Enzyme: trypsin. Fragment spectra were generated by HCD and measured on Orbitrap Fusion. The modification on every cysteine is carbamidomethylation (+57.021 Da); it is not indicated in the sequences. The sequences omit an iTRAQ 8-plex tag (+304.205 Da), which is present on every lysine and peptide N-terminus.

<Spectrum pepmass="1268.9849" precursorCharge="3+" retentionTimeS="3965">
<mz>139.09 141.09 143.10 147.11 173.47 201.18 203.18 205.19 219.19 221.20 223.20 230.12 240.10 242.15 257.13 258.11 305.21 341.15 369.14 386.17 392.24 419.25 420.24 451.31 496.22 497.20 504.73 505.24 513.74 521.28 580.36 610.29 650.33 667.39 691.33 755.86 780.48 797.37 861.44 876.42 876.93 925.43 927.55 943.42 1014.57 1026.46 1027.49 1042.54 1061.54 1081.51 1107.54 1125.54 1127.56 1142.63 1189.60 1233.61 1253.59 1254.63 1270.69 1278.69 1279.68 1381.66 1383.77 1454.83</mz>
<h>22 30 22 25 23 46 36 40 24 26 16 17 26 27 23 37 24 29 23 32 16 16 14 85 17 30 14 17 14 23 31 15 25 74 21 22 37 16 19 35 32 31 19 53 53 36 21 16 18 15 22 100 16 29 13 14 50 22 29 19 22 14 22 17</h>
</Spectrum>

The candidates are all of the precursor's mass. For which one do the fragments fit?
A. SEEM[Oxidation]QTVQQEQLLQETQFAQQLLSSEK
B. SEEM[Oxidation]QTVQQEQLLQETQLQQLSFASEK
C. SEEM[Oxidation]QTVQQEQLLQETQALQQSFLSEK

The peptide is SEEM[Oxidation]QTVQQEQLLQETQALQQSFLSEK (C). Matched b and y ions per candidate: 13 for A, 13 for B and 19 for C.

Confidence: 0.99
Explained peaks: 240.10 -> internal QE-H2O; 242.15 -> internal QL; 258.11 -> internal QE; 305.21 -> intact tag; 392.24 -> b1; 451.31 -> y1; 521.28 -> b2; 580.36 -> y2; 650.33 -> b3; 667.39 -> y3; 780.48 -> y4; 797.37 -> b4; 925.43 -> b5; 927.55 -> y5; 1014.57 -> y6; 1026.46 -> b6; 1061.54 -> b7-CH4SO; 1107.54 -> b7-H2O; 1125.54 -> b7; 1142.63 -> y7; 1189.60 -> b8-CH4SO; 1253.59 -> b8; 1270.69 -> y8; 1381.66 -> b9; 1383.77 -> y9; 1454.83 -> y10